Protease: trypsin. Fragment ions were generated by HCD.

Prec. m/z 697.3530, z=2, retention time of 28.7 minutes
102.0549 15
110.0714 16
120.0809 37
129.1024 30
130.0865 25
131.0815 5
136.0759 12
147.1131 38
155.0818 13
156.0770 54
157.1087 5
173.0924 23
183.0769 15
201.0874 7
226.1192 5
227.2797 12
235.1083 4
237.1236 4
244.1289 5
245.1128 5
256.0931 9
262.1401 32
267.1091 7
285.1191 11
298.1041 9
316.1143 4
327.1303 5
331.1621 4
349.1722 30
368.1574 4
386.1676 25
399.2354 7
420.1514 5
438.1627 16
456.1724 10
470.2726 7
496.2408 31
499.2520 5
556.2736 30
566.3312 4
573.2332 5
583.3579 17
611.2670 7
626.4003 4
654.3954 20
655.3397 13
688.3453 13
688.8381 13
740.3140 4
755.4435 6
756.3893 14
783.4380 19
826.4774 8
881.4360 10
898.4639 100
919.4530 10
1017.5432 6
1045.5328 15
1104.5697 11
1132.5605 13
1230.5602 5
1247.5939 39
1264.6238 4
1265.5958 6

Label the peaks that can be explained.
y1+ 147.11; y2+ 262.14; y3+ 349.17; y4+ 496.24; y5+ 611.27; y6+ 740.31; b3+ 399.24; b4+ 470.27; b5+ 583.36; b6+ 654.40; b7+ 783.44; b8+ 898.46; b9+ 1045.53; b10+ 1132.56; b11+ 1247.59; y1-H2O+ 129.10; y1-NH3+ 130.09; y2-H2O+ 244.13; y2-NH3+ 245.11; y3-H2O+ 331.16; b5-NH3+ 566.33; b8-NH3+ 881.44; b11-NH3+ 1230.56; a6+ 626.40; a7+ 755.44; a9+ 1017.54; a10+ 1104.57; p-H2O++ 688.35; p-NH3++ 688.84; int EA-CO 173.09; int EA-H2O 183.08; int EA 201.09; int FS 235.11; int AED-H2O 298.10; int AED 316.11; imm. E 102.05; imm. F 120.08

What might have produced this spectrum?
1. RIEALAEDFSDK (confidence 0.99)

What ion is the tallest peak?
m/z 898.4639: b8+, the first 8 residues (RIEALAED), charge 1+.

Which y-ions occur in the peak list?
y1, y2, y3, y4, y5 and y6.

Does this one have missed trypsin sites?
1; cleavage was missed after R1.